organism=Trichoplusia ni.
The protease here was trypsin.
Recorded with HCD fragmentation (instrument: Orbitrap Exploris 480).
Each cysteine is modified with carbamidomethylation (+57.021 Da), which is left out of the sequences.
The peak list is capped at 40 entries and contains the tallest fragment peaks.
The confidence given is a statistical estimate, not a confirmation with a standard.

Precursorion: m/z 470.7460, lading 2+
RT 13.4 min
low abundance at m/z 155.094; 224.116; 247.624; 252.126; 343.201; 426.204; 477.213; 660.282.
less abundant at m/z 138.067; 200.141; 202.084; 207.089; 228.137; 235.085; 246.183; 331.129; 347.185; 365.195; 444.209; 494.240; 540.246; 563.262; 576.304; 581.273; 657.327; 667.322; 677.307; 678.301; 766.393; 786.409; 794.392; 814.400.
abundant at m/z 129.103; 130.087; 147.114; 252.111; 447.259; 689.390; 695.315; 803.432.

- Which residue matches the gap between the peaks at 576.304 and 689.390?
  The gap is 113.086, which matches leucine or isoleucine (L/I), residue mass 113.084.

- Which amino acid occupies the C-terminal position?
  That is lysine (K).

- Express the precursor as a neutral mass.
  939.477 Da, which is the difference m/z − 1.00728 multiplied by 2.

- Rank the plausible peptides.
  HNIESNVK, very strong, 99%

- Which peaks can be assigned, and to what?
  252.111 -> b2; 803.432 -> y7; 147.114 -> y1; 695.315 -> b6; 130.087 -> y1-NH3; 129.103 -> y1-H2O; 689.390 -> y6; 447.259 -> y4; 365.195 -> b3; 677.307 -> b6-H2O; 494.240 -> b4; 576.304 -> y5; 581.273 -> b5; 235.085 -> b2-NH3; 347.185 -> b3-H2O; 228.137 -> NI internal; 246.183 -> y2; 200.141 -> NI-CO internal; 202.084 -> SN internal; 563.262 -> b5-H2O; 794.392 -> b7; 766.393 -> a7; 667.322 -> a6; 786.409 -> y7-NH3; 331.129 -> ESN internal; 247.624 -> b4++; 224.116 -> a2; 343.201 -> y3-NH3; 477.213 -> b4-NH3

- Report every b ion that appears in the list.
  b2, b3, b4, b5, b6 and b7.

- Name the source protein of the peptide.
  Kinesin-related protein 4-like (LOC113502691, A0A7E5WHH8), residues 584 to 591; the same sequence is also encoded elsewhere (other genes: 1).

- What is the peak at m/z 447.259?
  The peak at m/z 447.259 is assigned to y4, which represents the last 4 residues (SNVK), charge 1+.